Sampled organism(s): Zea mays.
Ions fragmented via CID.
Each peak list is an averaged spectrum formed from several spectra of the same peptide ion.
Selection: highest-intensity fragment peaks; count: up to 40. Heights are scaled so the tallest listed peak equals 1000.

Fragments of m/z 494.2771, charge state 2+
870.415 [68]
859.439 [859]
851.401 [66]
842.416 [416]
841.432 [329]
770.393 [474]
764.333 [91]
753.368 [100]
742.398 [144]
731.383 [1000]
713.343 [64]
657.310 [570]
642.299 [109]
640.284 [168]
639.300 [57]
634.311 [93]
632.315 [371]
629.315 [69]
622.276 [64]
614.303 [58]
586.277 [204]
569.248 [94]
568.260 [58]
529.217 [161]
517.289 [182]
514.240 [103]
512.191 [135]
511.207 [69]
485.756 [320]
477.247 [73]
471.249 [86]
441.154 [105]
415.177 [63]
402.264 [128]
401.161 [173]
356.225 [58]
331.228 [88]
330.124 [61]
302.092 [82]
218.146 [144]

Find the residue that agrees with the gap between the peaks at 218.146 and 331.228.
The match is leucine or isoleucine (L/I): gap 113.082, residue mass 113.084.

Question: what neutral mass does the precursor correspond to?
By the relation M = (m/z − 1.00728) × 2, M is 986.540 Da.

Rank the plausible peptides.
KQVDDAIAK
Confidence in the match: 99%
Next best: none

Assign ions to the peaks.
y2 at 218.146, y3 at 331.228, y4 at 402.264, y5 at 517.289, y6 at 632.315, y7 at 731.383, y8 at 859.439, b3 at 356.225, b4 at 471.249, b5 at 586.277, b6 at 657.310, b7 at 770.393, b8 at 841.432, y6-H2O at 614.303, y8-NH3 at 842.416, b5-H2O at 568.260, b5-NH3 at 569.248, b6-H2O at 639.300, b6-NH3 at 640.284, b7-NH3 at 753.368, a6 at 629.315, a7 at 742.398, p-NH3²⁺ at 485.756, internal DDA at 302.092, internal VDD at 330.124, internal VDDA at 401.161, internal DDAI at 415.177

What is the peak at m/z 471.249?
What appears at m/z 471.249 is b4, namely the first 4 residues (KQVD), charge 1+.

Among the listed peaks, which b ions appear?
b3, b4, b5, b6, b7 and b8.

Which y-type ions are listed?
y2, y3, y4, y5, y6, y7 and y8.